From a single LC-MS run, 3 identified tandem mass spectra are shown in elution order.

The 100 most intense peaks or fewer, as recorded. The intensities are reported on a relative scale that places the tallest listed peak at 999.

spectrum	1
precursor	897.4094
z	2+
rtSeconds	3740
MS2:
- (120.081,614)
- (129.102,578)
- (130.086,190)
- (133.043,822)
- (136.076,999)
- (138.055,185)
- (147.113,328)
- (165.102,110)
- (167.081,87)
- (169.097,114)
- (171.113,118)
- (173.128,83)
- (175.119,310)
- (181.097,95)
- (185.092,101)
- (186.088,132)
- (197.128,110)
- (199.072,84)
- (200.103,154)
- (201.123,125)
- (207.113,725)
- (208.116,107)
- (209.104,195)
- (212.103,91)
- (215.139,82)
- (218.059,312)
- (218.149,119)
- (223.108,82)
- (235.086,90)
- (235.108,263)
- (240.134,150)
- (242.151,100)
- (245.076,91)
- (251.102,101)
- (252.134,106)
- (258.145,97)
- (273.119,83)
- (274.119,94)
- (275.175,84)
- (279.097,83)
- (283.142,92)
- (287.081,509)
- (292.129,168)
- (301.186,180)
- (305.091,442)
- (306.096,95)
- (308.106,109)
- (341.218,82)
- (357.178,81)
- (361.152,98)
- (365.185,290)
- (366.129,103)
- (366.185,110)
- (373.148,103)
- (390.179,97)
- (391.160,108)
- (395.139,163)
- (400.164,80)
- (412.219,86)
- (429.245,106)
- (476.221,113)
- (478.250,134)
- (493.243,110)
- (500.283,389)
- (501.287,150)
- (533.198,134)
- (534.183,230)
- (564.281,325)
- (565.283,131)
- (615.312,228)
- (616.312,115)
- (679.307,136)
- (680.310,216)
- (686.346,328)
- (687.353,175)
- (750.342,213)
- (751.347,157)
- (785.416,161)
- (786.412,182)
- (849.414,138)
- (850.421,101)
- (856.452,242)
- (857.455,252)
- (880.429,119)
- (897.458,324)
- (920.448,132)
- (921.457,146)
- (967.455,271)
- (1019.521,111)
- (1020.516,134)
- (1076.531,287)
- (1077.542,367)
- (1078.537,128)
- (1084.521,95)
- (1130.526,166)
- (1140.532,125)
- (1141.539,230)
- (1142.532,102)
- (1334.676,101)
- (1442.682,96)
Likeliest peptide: SFC(cam)GSLGYAVADAQM(ox)AK at M+2
Probability: 99%
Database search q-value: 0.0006; Residues the ladder does not order: S1-F2, G4-L6, G7-Y8
Peak annotations:
imm Y	136.076
imm C(cam)	133.043
a2	207.113
imm F	120.081
y1-H2O	129.102
internal-C(cam)GS-H2O	287.081
internal-C(cam)GS	305.091
y5-CH4SO	500.283
y11-CH4SO isotope	1077.542
y1	147.113
y7-CH4SO	686.346
y5	564.281
y3	365.185
y11-CH4SO	1076.531
b2	235.108
y9-CH4SO isotope	857.455
y9-CH4SO	856.452
y11 isotope	1141.539
y6-CH4SO	615.312
y6 isotope	680.310
y7	750.342
y1-NH3	130.086
y3-CH4SO	301.186
y7-CH4SO isotope	687.353
internal-GYA	292.129
b3	395.139
y8-CH4SO	785.416
y7 isotope	751.347
y5-CH4SO isotope	501.287
internal-GSL-H2O	240.134
y9 isotope	921.457
y8	849.414
y6	679.307
y10-CH4SO isotope	1020.516
y9	920.448
y5 isotope	565.283
y11-CH4SO 2nd isotope	1078.537
y11	1140.532
y2-NH3	201.123
y2	218.149
y6-CH4SO isotope	616.312
y4-NH3	476.221
y10-CH4SO	1019.521
y4	493.243
y3 isotope	366.185
a2 isotope	208.116
y4-CH4SO	429.245
y8 isotope	850.421
internal-AVA	242.151
internal-GSL	258.145
internal-C(cam)GS isotope	306.096
internal-AVAD	357.178

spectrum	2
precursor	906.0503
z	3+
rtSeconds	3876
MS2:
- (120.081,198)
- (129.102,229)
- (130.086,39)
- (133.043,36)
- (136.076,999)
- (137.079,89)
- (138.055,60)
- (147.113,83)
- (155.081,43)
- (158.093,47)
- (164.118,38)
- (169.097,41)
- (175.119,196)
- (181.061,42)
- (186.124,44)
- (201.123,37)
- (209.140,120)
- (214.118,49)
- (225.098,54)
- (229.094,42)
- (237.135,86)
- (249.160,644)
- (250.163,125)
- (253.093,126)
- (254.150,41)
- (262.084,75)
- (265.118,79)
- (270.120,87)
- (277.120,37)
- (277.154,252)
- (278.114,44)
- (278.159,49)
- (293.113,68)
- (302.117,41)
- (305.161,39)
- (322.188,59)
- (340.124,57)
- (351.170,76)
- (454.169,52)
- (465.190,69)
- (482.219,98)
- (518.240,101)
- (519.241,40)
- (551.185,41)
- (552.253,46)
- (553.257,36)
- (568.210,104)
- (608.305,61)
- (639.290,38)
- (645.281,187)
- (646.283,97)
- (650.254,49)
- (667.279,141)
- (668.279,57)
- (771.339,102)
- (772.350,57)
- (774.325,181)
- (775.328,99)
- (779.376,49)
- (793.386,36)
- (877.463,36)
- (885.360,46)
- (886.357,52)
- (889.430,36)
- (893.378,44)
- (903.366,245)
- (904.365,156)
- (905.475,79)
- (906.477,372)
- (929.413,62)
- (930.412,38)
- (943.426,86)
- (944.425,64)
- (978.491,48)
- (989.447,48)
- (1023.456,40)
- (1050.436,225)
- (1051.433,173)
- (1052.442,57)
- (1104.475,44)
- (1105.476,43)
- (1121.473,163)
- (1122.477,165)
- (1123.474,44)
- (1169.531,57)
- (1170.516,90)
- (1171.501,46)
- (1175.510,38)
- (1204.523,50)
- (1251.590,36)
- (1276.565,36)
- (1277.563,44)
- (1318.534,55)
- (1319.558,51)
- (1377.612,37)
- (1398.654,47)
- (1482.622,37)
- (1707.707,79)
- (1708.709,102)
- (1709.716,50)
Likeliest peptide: YIVNNSHDPEYNM(ox)AFEEYC(cam)FR at M+2
Probability: 99%
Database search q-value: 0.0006; Residues the ladder does not order: Y1-I2, V3-D8, P9-E10, Y11-M13
Peak annotations:
imm Y	136.076
a2	249.160
b2	277.154
y6	903.366
y7	1050.436
imm F	120.081
y1	175.119
y4	645.281
y5	774.325
y7 isotope	1051.433
y8 isotope	1122.477
y8	1121.473
y6 isotope	904.365
internal-HD	253.093
a2 isotope	250.163
y13-CH4SO isotope	1708.709
y5 isotope	775.328
y3	482.219
y4 isotope	646.283
imm Y isotope	137.079
b8	943.426
internal-EY-CO	265.118
y13-CH4SO	1707.707
internal-NM(ox)	262.084
y3-NH3	465.190
internal-EY	293.113
b8 isotope	944.425
y2	322.188
internal-SHD	340.124
b10	1169.531
y7 2nd isotope	1052.442
internal-SH	225.098
y13²⁺	886.357
internal-NSHD	454.169
y13-CH4SO 2nd isotope	1709.716
b2 isotope	278.159
internal-VN	214.118
y1-NH3	158.093
y6-H2O	885.360
y8 2nd isotope	1123.474
internal-YN	278.114
internal-VN-CO	186.124
internal-NN	229.094
b9-NH3	1023.456
y2-NH3	305.161
internal-FE	277.120
imm C(cam)	133.043

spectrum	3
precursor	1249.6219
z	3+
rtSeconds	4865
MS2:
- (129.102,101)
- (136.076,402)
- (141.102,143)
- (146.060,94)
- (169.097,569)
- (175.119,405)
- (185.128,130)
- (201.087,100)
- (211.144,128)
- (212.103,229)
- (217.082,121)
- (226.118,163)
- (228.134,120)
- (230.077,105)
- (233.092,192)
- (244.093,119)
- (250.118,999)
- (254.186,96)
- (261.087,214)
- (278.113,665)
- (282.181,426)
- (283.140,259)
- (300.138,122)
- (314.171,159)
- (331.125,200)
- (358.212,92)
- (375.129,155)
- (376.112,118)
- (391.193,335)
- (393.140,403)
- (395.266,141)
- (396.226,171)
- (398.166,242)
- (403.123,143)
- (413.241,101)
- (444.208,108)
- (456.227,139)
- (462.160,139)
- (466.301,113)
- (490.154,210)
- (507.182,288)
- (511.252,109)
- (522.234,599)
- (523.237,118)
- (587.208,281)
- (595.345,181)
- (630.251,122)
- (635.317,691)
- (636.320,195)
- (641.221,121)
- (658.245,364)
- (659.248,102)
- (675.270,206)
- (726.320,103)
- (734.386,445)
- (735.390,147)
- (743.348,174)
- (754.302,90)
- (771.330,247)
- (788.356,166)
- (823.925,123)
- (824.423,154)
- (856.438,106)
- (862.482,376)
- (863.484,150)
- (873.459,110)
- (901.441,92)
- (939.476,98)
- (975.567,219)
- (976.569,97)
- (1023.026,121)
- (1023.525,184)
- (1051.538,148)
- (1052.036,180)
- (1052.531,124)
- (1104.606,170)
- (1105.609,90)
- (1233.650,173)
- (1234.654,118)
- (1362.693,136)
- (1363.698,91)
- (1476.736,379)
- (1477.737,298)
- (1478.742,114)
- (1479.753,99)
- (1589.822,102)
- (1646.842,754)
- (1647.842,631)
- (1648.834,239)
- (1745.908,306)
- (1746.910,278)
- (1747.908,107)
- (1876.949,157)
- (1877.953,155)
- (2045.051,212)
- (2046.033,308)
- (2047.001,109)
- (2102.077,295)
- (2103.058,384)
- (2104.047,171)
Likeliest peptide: NYDNPAILAEVSENLGPAMVGINEEEIKVIMSER at M+2
Probability: 95%
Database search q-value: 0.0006; Residues the ladder does not order: N1-Y2, P5-A6, A9-L15, P17-A18, S32-E33
Peak annotations:
a2	250.118
y14	1646.842
y5	635.317
b2	278.113
y14 isotope	1647.842
y4	522.234
internal-PA	169.097
y6	734.386
internal-PAI	282.181
y1	175.119
b3	393.140
imm Y	136.076
y12	1476.736
y7	862.482
b6-NH3	658.245
y3	391.193
y15	1745.908
y12 isotope	1477.737
y19	2102.077
b4	507.182
b5-NH3	587.208
y15 isotope	1746.910
internal-NPA	283.140
b7-NH3	771.330
internal-DNPA	398.166
y14 2nd isotope	1648.834
internal-NP	212.103
y8	975.567
b2-NH3	261.087
y18	2045.051
b4-NH3	490.154
b6	675.270
internal-SEN	331.125
y5 isotope	636.320
y18²⁺ isotope	1023.525
internal-PAILAE	595.345
y19²⁺ isotope	1052.036
y10	1233.650
internal-NPAI	396.226
y9	1104.606
b7	788.356
internal-GPA	226.118
internal-LAE	314.171
y16	1876.949
y16 isotope	1877.953
b3-H2O	375.129
y14²⁺ isotope	824.423
y7 isotope	863.484
y19²⁺	1051.538
y6 isotope	735.390
internal-PA-CO	141.102
internal-PAIL	395.266
internal-PAMVG	456.227
y11	1362.693
internal-AI	185.128
y19²⁺ 2nd isotope	1052.531
y14²⁺	823.925
internal-PAM	300.138
internal-SE	217.082
y18²⁺	1023.026
internal-NL	228.134
internal-EN	244.093
b3-NH3	376.112
y10 isotope	1234.654
y4 isotope	523.237
y12 2nd isotope	1478.742
internal-PAILA	466.301
y15²⁺	873.459
internal-SENL	444.208
y15 2nd isotope	1747.908
internal-DN	230.077
y13	1589.822
b6-NH3 isotope	659.248
internal-LAEV	413.241
internal-AE	201.087
y12 3rd isotope	1479.753
y8 isotope	976.569
b8	901.441
y11 isotope	1363.698
y9 isotope	1105.609

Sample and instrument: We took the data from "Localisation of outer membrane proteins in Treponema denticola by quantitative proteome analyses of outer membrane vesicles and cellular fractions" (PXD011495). Derived from Treponema denticola ATCC 35405. Recorded for this sample: strain: ATCC 35405. Enzyme: trypsin. The mass spectrometer was Q Exactive.